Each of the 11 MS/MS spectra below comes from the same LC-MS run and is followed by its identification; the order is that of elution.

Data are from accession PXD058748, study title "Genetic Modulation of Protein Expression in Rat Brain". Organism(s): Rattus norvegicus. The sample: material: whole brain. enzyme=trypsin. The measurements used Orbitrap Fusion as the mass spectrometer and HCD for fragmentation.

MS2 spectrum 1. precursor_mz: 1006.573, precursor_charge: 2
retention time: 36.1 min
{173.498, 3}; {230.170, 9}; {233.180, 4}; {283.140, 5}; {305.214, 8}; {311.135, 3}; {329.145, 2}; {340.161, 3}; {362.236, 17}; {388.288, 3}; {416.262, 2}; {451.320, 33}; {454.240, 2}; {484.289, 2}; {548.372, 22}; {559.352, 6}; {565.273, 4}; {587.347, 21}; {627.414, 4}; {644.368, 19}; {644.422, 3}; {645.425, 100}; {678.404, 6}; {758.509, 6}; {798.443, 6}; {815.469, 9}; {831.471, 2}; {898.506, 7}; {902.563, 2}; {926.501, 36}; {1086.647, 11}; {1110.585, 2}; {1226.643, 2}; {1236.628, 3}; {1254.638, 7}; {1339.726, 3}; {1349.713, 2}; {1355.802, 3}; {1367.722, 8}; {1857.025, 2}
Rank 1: (tmtpro)-GPQGPGQPSGSLPPK(tmtpro)
Posterior probability: 0.99
Mods: a TMTpro tag on the N-terminus and a TMTpro tag on K15; Theoretical neutral mass: 2011.1348 Da; Cleavages seen: 10 of 14; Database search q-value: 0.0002; Species: Rattus norvegicus; Order not shown by the fragments: P2-Q3, P5-G6, P8-S9, G10-S11
Fragment ions: 645.425 is y3, 926.501 is b7, 451.320 is y1, 548.372 is y2, 587.347 is b3, 644.368 is b4, 362.236 is b1, 1086.647 is y8, 1367.722 is b12, 305.214 is intact tag, 898.506 is a7, 1254.638 is b11, 798.443 is b6, 559.352 is a3, 758.509 is y4, 283.140 is int PQG, 565.273 is int PQGPGQ, 627.414 is y3-H2O, 340.161 is int QGPG, 1339.726 is a12, 1236.628 is b11-H2O, 902.563 is y6, 329.145 is int PSGS, 1349.713 is b12-H2O, 1110.585 is b9, 1226.643 is a11

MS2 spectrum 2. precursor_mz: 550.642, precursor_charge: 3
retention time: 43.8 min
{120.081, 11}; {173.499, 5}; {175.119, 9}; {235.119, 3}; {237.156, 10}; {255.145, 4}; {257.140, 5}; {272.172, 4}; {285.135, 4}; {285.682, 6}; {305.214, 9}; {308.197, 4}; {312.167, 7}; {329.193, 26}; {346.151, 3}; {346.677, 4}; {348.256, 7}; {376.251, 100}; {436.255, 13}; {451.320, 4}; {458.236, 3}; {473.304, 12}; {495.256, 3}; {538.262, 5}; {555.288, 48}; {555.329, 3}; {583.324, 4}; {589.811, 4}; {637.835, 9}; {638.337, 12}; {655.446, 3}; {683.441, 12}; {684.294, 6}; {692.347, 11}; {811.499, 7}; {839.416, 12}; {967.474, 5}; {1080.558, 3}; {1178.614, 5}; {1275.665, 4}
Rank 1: (tmtpro)-APPLQFHPEGPR
Posterior probability: 0.99
Mods: a TMTpro tag on the N-terminus; Theoretical neutral mass: 1648.9010 Da; Cleavages seen: 11 of 11; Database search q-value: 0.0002; Order not shown by the fragments: none
Fragment ions: 376.251 is b1, 555.288 is y5, 329.193 is y3, 436.255 is int PPLQ, 473.304 is b2, 638.337 is y11++ M+1, 683.441 is b4, 839.416 is y7, 692.347 is y6, 120.081 is imm F, 175.119 is y1, 637.835 is y11++, 305.214 is intact tag, 348.256 is a1, 312.167 is y3-NH3, 811.499 is b5, 967.474 is y8, 257.140 is int FH-CO, 538.262 is y5-NH3, 346.677 is y6++, 255.145 is y2-NH3, 272.172 is y2, 583.324 is int PPLQF, 285.135 is int FH, 308.197 is int PPL, 235.119 is int HP, 655.446 is a4, 1080.558 is y9, 458.236 is y4

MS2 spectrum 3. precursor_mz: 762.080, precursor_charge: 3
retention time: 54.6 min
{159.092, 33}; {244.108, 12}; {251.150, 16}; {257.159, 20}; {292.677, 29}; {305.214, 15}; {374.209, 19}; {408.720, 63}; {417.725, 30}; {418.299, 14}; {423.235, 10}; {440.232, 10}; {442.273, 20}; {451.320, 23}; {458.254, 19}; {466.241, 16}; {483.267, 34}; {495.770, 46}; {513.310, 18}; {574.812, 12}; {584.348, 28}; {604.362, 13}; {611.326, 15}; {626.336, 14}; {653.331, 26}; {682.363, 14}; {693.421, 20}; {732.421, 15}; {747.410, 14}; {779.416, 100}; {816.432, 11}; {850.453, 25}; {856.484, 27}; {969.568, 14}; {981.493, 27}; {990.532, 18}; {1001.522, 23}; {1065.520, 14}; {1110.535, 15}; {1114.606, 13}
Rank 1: (tmtpro)-LGEQM(ox)ADLHLYNQK(tmtpro)
Posterior probability: 0.99
Mods: a TMTpro tag on the N-terminus, oxidation on M5 and a TMTpro tag on K14; Theoretical neutral mass: 2283.2178 Da; Cleavages seen: 8 of 13; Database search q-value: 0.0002; Species: Rattus norvegicus; Order not shown by the fragments: G2-E3, M5-D7, L8-H9, N12-Q13
Fragment ions: 856.484 is y4, 1001.522 is b7-CH4SO, 451.320 is y1, 693.421 is y3, 732.421 is b4, 305.214 is intact tag, 418.299 is b1, 969.568 is y5, 1065.520 is b7, 1114.606 is b8-CH4SO, 604.362 is b3
Probable co-eluting peptide: (tmtpro)-HAAYSVGWEMAPAGAPGPGR (3+), giving 483.267 is y5, 513.310 is b2, 584.348 is b3, 611.326 is y7, 682.363 is y8, 747.410 is b4, 779.416 is y9, 850.453 is y10, 981.493 is y11, 990.532 is b7, 1110.535 is y12

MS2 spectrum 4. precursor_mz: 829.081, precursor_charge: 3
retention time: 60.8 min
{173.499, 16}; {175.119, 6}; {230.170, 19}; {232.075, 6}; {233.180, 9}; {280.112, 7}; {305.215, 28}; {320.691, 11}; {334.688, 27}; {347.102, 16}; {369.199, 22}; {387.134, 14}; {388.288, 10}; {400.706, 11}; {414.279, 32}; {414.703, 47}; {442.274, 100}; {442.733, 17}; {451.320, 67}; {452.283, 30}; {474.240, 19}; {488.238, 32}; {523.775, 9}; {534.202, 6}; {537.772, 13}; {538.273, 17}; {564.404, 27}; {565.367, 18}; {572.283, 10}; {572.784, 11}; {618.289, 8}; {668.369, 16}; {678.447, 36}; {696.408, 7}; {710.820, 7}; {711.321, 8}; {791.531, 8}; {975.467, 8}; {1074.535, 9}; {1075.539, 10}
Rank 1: (tmtpro)-HPEC(cam)FVC(cam)ADC(cam)NLNLK(tmtpro)
Posterior probability: 0.99
Mods: a TMTpro tag on the N-terminus, carbamidomethylation on C4, carbamidomethylation on C7, carbamidomethylation on C10 and a TMTpro tag on K15; Theoretical neutral mass: 2484.2209 Da; Cleavages seen: 10 of 14; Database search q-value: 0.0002; Species: Rattus norvegicus; Order not shown by the fragments: P2-E3, C7-D9, C10-N11
Fragment ions: 442.274 is b1, 451.320 is y1, 414.703 is b4++, 678.447 is y3, 414.279 is a1, 488.238 is b5++, 305.215 is intact tag, 564.404 is y2, 334.688 is b3++, 538.273 is b6++ M+1, 347.102 is int C(cam)AD, 668.369 is b3, 387.134 is int PEC(cam), 537.772 is b6++, 1075.539 is b6 M+1, 1074.535 is b6, 975.467 is b5, 711.321 is b9++ M+1, 791.531 is y4, 710.820 is b9++, 534.202 is int PEC(cam)F, 232.075 is int C(cam)A

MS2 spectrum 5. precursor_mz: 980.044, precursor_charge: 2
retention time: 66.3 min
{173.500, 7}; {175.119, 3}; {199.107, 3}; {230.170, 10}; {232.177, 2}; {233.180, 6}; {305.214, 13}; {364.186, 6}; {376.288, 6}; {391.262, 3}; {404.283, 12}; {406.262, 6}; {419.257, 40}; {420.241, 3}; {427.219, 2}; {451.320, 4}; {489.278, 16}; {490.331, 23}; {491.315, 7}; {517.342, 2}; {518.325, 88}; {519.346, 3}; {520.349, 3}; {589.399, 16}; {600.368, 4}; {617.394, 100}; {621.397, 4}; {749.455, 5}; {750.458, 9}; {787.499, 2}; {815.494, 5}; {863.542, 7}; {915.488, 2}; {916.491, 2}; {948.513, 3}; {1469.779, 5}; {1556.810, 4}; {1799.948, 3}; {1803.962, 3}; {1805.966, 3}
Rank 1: (tmtpro)-VSPNITQPTLDLGSGR
Posterior probability: 0.90
Mods: a TMTpro tag on the N-terminus; Theoretical neutral mass: 1958.0757 Da; Cleavages seen: 6 of 15; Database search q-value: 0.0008; Species: Rattus norvegicus; Order not shown by the fragments: P3-I5, T6-Q7, P8-D11, L12-G15
Fragment ions: 489.278 is y5, 305.214 is intact tag, 404.283 is b1, 491.315 is b2, 376.288 is a1, 815.494 is b5, 175.119 is y1, 916.491 is y9 M+1, 915.488 is y9, 787.499 is a5

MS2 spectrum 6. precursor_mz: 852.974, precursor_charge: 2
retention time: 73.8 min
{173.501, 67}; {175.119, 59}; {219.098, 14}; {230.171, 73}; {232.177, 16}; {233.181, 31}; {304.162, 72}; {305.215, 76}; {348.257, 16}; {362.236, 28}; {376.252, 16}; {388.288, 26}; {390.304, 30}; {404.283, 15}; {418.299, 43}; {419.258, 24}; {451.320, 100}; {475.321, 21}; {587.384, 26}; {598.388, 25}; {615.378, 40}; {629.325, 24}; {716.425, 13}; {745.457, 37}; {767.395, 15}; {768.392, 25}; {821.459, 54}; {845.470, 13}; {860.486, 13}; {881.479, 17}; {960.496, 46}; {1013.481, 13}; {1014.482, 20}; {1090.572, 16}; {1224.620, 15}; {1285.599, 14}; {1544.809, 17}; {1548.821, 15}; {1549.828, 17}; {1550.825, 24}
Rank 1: (tmtpro)-GGPVTEDFFK(tmtpro)
Posterior probability: 0.99
Mods: a TMTpro tag on the N-terminus and a TMTpro tag on K10; Theoretical neutral mass: 1703.9380 Da; Cleavages seen: 8 of 9; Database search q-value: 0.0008; Species: Rattus norvegicus; Order not shown by the fragments: P3-V4
Fragment ions: 451.320 is y1, 305.215 is intact tag, 960.496 is b7, 615.378 is b4, 745.457 is y3, 362.236 is b1, 587.384 is a4, 598.388 is y2, 419.258 is b2, 1090.572 is y6, 716.425 is b5, 845.470 is b6, 860.486 is y4

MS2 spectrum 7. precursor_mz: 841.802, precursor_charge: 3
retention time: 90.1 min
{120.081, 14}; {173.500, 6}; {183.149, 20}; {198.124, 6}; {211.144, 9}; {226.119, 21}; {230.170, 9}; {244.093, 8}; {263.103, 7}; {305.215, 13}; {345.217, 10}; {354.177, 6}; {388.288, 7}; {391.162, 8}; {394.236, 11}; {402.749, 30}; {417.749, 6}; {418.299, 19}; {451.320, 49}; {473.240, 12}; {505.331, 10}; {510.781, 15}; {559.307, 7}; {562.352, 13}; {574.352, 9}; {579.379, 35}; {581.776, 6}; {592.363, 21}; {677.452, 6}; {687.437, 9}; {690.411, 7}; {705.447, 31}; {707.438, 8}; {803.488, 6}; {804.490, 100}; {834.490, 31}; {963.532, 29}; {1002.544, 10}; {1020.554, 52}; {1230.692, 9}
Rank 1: (tmtpro)-LSSIEEGPLFDQVPQQK(tmtpro)
Posterior probability: 0.99
Mods: a TMTpro tag on the N-terminus and a TMTpro tag on K17; Theoretical neutral mass: 2522.3877 Da; Cleavages seen: 12 of 16; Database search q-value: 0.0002; Species: Rattus norvegicus; Order not shown by the fragments: P8-L9, F10-V13
Fragment ions: 804.490 is y4, 1020.554 is b7, 451.320 is y1, 579.379 is y2, 834.490 is b5, 705.447 is b4, 402.749 is y4++, 963.532 is b6, 592.363 is b3, 226.119 is int PQ, 183.149 is int PL-CO, 418.299 is b1, 120.081 is imm F, 562.352 is y2-NH3, 305.215 is intact tag, 473.240 is int PLFD, 394.236 is y4-NH3++, 505.331 is b2, 1002.544 is b7-H2O, 687.437 is b4-H2O, 1230.692 is b9, 211.144 is int PL, 574.352 is b3-H2O, 707.438 is y3, 244.093 is int DQ, 391.162 is int FDQ, 690.411 is y3-NH3, 263.103 is int FD, 677.452 is a4, 354.177 is int PQQ, 198.124 is int PQ-CO

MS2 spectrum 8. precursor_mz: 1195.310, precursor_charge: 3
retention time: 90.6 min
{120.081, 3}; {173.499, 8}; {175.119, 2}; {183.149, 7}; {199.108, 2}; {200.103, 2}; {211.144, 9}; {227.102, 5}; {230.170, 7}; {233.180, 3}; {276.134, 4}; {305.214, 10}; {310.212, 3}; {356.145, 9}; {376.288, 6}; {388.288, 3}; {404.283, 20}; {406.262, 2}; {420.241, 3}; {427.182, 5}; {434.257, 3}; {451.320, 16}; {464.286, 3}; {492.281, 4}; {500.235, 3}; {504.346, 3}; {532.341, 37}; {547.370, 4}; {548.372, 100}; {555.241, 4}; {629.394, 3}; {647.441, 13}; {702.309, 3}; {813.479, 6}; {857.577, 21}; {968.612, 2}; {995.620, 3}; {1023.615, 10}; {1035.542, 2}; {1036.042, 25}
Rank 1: (tmtpro)-VQPPSPLPSSIDSNSSPEEAQFQPIVPK(tmtpro)
Posterior probability: 0.90
Mods: a TMTpro tag on the N-terminus and a TMTpro tag on K28; Theoretical neutral mass: 3582.9067 Da; Cleavages seen: 9 of 27; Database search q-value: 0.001; Order not shown by the fragments: P4-S5, P6-L7, P8-Q23, P24-I25
Fragment ions: 548.372 is y2, 532.341 is b2, 857.577 is y5, 404.283 is b1, 451.320 is y1, 647.441 is y3, 305.214 is intact tag, 1023.615 is b7, 356.145 is int PEE, 211.144 is int PL, 183.149 is int PL-CO, 376.288 is a1, 813.479 is b5, 227.102 is int PE, 427.182 is int PEEA, 492.281 is int PPSPL, 555.241 is int PEEAQ, 276.134 is int QF, 310.212 is int PIV, 500.235 is int PSSID, 702.309 is int PEEAQF, 120.081 is imm F, 629.394 is b3, 504.346 is a2, 995.620 is a7, 968.612 is y6-NH3, 200.103 is int AQ, 199.108 is int PE-CO

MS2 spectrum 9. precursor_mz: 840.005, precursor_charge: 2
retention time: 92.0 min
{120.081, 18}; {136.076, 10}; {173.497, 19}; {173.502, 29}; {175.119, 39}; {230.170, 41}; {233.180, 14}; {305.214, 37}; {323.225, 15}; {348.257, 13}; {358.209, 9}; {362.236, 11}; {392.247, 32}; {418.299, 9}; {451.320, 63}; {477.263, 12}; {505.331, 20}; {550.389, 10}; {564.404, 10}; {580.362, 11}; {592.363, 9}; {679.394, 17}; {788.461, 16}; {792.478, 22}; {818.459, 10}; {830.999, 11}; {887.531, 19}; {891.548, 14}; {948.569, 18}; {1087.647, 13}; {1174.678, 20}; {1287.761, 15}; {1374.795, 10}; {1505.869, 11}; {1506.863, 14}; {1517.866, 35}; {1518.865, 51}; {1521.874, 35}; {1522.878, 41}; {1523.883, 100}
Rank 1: (tmtpro)-SLSSIVGLSGVSLR
Posterior probability: 0.99
Mods: a TMTpro tag on the N-terminus; Theoretical neutral mass: 1677.9950 Da; Cleavages seen: 8 of 13; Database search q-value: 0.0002; Species: Rattus norvegicus; Order not shown by the fragments: L8-L13
Fragment ions: 175.119 is y1, 305.214 is intact tag, 392.247 is b1, 792.478 is b5, 1174.678 is y12, 505.331 is b2, 887.531 is y9, 948.569 is b7, 679.394 is b4, 788.461 is y8, 1287.761 is y13, 891.548 is b6, 1087.647 is y11, 830.999 is p-H2O++, 592.363 is b3, 358.209 is y3-NH3

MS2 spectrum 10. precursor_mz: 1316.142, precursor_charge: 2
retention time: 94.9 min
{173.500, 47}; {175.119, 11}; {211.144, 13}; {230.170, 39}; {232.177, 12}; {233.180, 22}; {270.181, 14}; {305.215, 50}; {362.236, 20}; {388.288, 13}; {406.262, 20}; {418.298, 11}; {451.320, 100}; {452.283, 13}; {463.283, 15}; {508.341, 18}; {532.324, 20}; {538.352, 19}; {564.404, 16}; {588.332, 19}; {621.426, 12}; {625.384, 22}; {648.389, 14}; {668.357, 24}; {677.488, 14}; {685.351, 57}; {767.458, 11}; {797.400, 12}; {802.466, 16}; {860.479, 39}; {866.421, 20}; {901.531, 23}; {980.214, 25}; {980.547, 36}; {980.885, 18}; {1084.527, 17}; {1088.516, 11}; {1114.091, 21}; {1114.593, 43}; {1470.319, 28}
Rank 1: (tmtpro)-GPEYDAFLDEFM(ox)EAASSK(tmtpro)
Posterior probability: 0.90
Mods: a TMTpro tag on the N-terminus, oxidation on M12 and a TMTpro tag on K18; Theoretical neutral mass: 2630.2707 Da; Cleavages seen: 8 of 17; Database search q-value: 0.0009; Species: Rattus norvegicus; Order not shown by the fragments: P2-E3, Y4-D5, A6-F7, L8-E13
Fragment ions: 451.320 is y1, 305.215 is intact tag, 625.384 is y3, 362.236 is b1, 866.421 is b5, 538.352 is y2, 588.332 is b3, 1084.527 is b7, 767.458 is y5

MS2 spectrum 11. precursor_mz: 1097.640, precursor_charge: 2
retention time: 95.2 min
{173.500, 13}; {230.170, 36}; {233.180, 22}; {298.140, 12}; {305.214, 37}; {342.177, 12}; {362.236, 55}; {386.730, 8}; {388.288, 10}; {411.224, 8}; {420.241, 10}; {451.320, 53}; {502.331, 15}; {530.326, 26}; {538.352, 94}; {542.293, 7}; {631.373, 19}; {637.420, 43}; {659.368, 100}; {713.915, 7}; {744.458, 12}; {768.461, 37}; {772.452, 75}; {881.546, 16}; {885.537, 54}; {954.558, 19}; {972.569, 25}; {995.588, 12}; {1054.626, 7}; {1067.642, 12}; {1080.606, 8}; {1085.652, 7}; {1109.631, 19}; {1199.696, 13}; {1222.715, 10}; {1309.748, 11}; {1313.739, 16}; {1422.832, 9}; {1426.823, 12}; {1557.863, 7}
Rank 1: (tmtpro)-GPAEILSLNNLMVSK(tmtpro)
Posterior probability: 0.99
Mods: a TMTpro tag on the N-terminus and a TMTpro tag on K15; Theoretical neutral mass: 2193.2688 Da; Cleavages seen: 13 of 14; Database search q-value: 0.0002; Species: Rattus norvegicus; Order not shown by the fragments: P2-A3
Fragment ions: 659.368 is b4, 538.352 is y2, 772.452 is b5, 362.236 is b1, 885.537 is b6, 451.320 is y1, 637.420 is y3, 305.214 is intact tag, 768.461 is y4, 530.326 is b3, 972.569 is b7, 631.373 is a4, 1109.631 is y7, 954.558 is b7-H2O, 1313.739 is b10, 881.546 is y5, 502.331 is a3, 1199.696 is b9, 1067.642 is b8-H2O, 995.588 is y6, 1426.823 is b11, 298.140 is int PAE, 342.177 is int LNN, 744.458 is a5, 1309.748 is y9, 1222.715 is y8, 1422.832 is y10, 411.224 is int PAEI, 1085.652 is b8, 1557.863 is b12